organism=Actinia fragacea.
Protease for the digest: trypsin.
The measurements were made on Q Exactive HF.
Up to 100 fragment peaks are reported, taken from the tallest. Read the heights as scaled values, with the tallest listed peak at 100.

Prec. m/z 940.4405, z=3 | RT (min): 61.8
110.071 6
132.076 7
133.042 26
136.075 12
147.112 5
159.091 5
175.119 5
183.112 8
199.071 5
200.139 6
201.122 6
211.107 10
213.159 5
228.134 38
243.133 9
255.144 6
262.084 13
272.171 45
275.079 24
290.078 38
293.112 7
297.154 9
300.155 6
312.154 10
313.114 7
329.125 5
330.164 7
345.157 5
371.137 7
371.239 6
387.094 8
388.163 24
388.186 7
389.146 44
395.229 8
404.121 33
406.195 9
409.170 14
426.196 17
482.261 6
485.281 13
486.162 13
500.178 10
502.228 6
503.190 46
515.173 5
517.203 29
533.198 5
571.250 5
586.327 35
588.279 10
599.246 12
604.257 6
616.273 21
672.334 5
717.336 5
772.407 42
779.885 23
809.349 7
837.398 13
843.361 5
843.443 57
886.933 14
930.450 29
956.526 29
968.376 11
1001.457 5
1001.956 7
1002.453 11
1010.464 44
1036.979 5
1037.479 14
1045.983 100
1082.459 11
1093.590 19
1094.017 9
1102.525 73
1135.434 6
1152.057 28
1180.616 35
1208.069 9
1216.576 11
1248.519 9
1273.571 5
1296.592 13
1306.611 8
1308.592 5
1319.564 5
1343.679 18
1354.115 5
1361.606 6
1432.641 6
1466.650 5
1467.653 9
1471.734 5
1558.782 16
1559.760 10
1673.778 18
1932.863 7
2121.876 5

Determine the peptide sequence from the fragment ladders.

The precursor ion (m/z 940.4405, charge 3+) has a neutral mass of 2818.300 Da.

The y series goes from the C-terminus, and its starting value is water plus a proton (19.018):
y1 175.119: +156.101 = R
y2 272.171: +97.052 = P
y3 371.239: +99.068 = V
y4 485.281: +114.042 = N
y5 586.327: +101.046 = T
y6 772.407: +186.080 = W
y7 843.443: +71.036 = A
y8 956.526: +113.083 = L/I
y9 1093.590: +137.064 = H
y10 1180.616: +87.026 = S
y11 1343.679: +163.063 = Y
y12 1471.734: +128.055 = Q
y13 1558.782: +87.048 = S
Remainder from the last y ion to MH+: 1260.52 = a gap (residues unknown)

b series (read from the N-terminus; start 1.007, a proton):
b2 228.134: +227.127 = a mass that would fit A + R, or L/I + N, or Q + V
b3 388.163: +160.029 = C(+57.02)
b4 517.203: +129.040 = E
b5 616.273: +99.070 = V

b 616.273 plus y 1558.782 differs from the neutral mass plus two protons by 645.26 = a gap (residues unknown)

Reading, N- to C-terminus: <gap 227.127>C(+57.02)EV<gap 645.26>SQYSHLAWTNVPR (unresolved stretches are given as masses). Mass does not tell L from I, so L stands for either.

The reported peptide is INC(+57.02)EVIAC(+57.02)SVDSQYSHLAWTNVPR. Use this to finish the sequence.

227.127: IN, 227.127 by calculation
645.26: IAC(+57.02)SVD, 645.279 by calculation
Total: 2818.317 Da calculated, 2818.300 Da from the precursor.

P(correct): 0.90
Explained peaks:
| m/z | ion |
|---|---|
| 1045.983 | y18++ |
| 1102.525 | y19++ |
| 843.443 | y7 |
| 503.190 | internal NC(+57.02)EV |
| 272.171 | y2 |
| 389.146 | internal C(+57.02)EV |
| 1010.464 | y17++ |
| 772.407 | y6 |
| 290.078 | internal C(+57.02)E |
| 228.134 | b2 |
| 586.327 | y5 |
| 1180.616 | y10 |
| 404.121 | internal NC(+57.02)E |
| 956.526 | y8 |
| 517.203 | b4 |
| 930.450 | y16++ |
| 1152.057 | y20++ |
| 133.042 | imm. C(cam) |
| 388.163 | b3 |
| 275.079 | internal NC(+57.02) |
| 779.885 | y13++ |
| 616.273 | b5 |
| 1093.590 | y9 |
| 1673.778 | y14 |
| 1343.679 | y11 |
| 1558.782 | y13 |
| 1037.479 | y18-NH3++ |
| 886.933 | y15++ |
| 485.281 | y4 |
| 837.398 | y14++ |
| 1296.592 | y22++ |
| 262.084 | internal C(+57.02)E-CO |
| 599.246 | b5-NH3 |
| 136.075 | imm. Y |
| 1002.453 | y17-NH3++ 13C |
| 1216.576 | y21++ |
| 500.178 | b4-NH3 |
| 588.279 | a5 |
| 211.107 | b2-NH3 |
| 1094.017 | y19-NH3++ |
| 1208.069 | y21-NH3++ |
| 1001.956 | y17-NH3++ |
| 371.137 | b3-NH3 |
| 200.139 | a2 |
| 371.239 | y3 |
| 255.144 | y2-NH3 |
| 502.228 | internal C(+57.02)EVI |
| 110.071 | imm. H |
| 345.157 | internal IAC(+57.02) |
| 1001.457 | y17-H2O++ |
| 159.091 | imm. W |
| 175.119 | y1 |
| 1471.734 | y12 |
| 213.159 | internal VI |
| 1036.979 | y18-H2O++ |